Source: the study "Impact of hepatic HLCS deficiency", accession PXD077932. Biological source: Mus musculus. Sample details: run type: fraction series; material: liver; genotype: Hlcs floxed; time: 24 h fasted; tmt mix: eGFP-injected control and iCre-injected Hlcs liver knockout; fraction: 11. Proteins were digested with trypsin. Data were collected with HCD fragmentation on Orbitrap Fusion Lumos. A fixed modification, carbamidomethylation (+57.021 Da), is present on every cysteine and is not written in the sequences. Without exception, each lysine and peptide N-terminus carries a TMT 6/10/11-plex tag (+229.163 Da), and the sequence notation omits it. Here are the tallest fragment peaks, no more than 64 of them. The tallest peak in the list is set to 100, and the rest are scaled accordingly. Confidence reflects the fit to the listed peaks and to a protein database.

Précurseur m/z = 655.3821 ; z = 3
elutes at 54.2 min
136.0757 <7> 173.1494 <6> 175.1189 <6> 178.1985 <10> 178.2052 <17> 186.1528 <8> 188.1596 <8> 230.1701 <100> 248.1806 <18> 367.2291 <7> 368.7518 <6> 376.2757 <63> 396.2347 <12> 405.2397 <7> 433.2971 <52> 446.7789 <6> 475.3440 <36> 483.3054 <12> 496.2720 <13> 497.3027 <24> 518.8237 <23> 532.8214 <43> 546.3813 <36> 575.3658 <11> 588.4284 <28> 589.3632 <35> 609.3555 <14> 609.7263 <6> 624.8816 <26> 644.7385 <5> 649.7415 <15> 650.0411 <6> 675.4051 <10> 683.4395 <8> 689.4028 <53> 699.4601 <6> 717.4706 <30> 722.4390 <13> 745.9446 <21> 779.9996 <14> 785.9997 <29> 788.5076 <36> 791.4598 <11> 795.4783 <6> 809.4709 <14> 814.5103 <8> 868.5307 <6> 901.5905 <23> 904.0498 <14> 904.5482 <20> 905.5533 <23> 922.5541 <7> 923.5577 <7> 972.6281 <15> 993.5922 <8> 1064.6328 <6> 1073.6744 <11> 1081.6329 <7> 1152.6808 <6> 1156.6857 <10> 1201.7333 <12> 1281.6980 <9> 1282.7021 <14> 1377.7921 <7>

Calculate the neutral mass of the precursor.
Mass (neutral) 1963.124 Da, computed as (m/z − 1.00728) × 3.

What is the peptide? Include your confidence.
HELLSLASSNHLGK
Estimated confidence: high, 99%

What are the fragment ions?
y1 376.28, y2 433.30, y3 546.38, y4 683.44, b1 367.23, b2 496.27, b3 609.36, b4 722.44, b5 809.47, b5²⁺ 405.24, b6 922.55, b7 993.59, b7²⁺ 497.30, b10 1281.70, b5-H2O 791.46, b5-H2O²⁺ 396.23, b6-H2O 904.55, cleaved tag 230.17, b6 13C 923.56, b10 13C 1282.70

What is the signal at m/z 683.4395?
m/z 683.4395 is assigned as y4, that is, the last 4 residues (HLGK), charge 1+.

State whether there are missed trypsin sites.
Missed cleavages: none.

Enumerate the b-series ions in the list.
b1, b2, b3, b4, b5, b6, b7 and b10.